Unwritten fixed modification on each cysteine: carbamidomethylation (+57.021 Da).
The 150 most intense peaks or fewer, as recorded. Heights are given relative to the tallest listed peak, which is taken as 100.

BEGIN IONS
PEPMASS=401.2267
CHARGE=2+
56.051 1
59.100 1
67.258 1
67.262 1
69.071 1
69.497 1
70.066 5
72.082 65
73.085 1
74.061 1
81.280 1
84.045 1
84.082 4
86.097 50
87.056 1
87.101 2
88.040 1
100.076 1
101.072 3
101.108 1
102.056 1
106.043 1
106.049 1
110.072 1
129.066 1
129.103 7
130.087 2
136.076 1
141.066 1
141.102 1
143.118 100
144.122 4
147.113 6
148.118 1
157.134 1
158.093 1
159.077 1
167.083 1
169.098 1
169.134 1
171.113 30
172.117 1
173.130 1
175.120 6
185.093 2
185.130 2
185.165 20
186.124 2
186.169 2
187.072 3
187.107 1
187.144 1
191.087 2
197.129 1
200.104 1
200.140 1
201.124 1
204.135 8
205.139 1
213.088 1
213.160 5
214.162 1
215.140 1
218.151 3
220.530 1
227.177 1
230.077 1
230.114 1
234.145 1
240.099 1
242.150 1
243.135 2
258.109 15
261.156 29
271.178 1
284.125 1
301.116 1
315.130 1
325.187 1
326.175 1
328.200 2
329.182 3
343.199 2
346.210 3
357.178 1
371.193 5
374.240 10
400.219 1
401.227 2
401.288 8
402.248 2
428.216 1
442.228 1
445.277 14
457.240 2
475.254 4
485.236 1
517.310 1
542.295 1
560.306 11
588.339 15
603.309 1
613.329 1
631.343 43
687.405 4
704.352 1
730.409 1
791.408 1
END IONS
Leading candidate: AVADALGGK [very high]
Chemical formula: C34H60N10O12
Calculated mass: 800.4392 Da
Precursor error: -0.5 ppm
Matched intensity: 77%
Cleavages seen: 8 of 8
Taxon: Streptomyces rimosus
Measured neutral mass: 800.439 Da
Peak assignments: imm(V) at 72.082; imm(V)+i at 73.085; imm(K-NH3) at 84.082; imm(L/I) at 86.097; imm(L/I)+i at 87.101; imm(D) at 88.040; imm(K) at 101.108; y1-H2O at 129.103; y1-NH3 at 130.087; a2 at 143.118; a2+i at 144.122; y1 at 147.113; y1+i at 148.118; internal AL-CO at 157.134; internal AD-CO at 159.077; b2 at 171.113; b2+i at 172.117; internal AL at 185.130; y2-H2O at 186.124; internal AD at 187.072; y2-NH3 at 187.107; y2 at 204.135; y2+i at 205.139; b3 at 242.150; internal ADA at 258.109; y3 at 261.156; a4 at 329.182; b4 at 357.178; internal ADAL at 371.193; y4 at 374.240; a5 at 400.219; precursor^2 at 401.227; b5 at 428.216; y5 at 445.277; y6-H2O at 542.295; y6 at 560.306; y7-H2O at 613.329; y7 at 631.343; y8 at 730.409

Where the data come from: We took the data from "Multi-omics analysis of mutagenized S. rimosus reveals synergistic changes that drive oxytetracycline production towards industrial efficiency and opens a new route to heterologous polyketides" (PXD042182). Organism of origin: Streptomyces rimosus subsp. rimosus. Sample details: material: cells. Digestion: trypsin. Mass spectrometer used: Q Exactive HF. Peaks come from MaxQuant's processed lists, in which most multiply charged fragments are given as 1+.